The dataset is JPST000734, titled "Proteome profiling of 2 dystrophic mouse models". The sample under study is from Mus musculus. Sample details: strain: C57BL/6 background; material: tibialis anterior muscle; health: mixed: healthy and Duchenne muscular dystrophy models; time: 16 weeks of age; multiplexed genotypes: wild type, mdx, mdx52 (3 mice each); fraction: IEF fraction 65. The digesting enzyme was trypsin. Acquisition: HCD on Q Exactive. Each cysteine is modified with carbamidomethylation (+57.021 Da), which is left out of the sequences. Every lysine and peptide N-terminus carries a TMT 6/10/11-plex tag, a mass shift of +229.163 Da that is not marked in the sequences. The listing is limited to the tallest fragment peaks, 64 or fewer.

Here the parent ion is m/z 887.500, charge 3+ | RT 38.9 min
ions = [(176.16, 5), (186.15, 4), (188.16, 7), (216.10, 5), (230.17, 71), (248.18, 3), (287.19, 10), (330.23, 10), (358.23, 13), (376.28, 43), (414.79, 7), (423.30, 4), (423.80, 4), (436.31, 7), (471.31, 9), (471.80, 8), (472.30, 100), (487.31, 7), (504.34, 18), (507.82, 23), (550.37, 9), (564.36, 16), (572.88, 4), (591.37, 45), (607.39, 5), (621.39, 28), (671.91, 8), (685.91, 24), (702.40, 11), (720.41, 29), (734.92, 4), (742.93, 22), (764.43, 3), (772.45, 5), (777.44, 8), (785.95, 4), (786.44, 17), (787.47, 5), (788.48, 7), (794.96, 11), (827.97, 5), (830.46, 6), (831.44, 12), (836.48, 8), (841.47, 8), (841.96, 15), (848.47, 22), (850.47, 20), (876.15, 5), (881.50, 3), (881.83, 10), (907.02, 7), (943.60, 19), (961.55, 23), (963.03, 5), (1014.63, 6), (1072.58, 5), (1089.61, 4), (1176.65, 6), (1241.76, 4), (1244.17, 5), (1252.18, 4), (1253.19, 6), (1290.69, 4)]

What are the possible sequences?
GAIKDALNENSQLQESQK
Match probability: 99%

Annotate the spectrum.
int. SQ = 216.10, whole tag = 230.17, b1+ = 287.19, a2+ = 330.23, b2+ = 358.23, y1+ = 376.28, b4++ = 414.79, b3+ = 471.31, b5++ = 472.30, y2-NH3+ = 487.31, y2+ = 504.34, b6++ = 507.82, b7++ = 564.36, y3+ = 591.37, b8++ = 621.39, b9++ = 685.91, y4-H2O+ = 702.40, y4+ = 720.41, b10++ = 742.93, b11-H2O++ = 777.44, b11++ = 786.44, y5-H2O+ = 830.46, y5-NH3+ = 831.44, b12-H2O++ = 841.47, b12-NH3++ = 841.96, y5+ = 848.47, b12++ = 850.47, precursor-H2O+++ = 881.50, precursor-NH3+++ = 881.83, b13++ = 907.02, b5+ = 943.60, y6+ = 961.55, b6+ = 1014.63, y7-NH3+ = 1072.58, y7+ = 1089.61, y8+ = 1176.65, b8+ = 1241.76, y9+ = 1290.69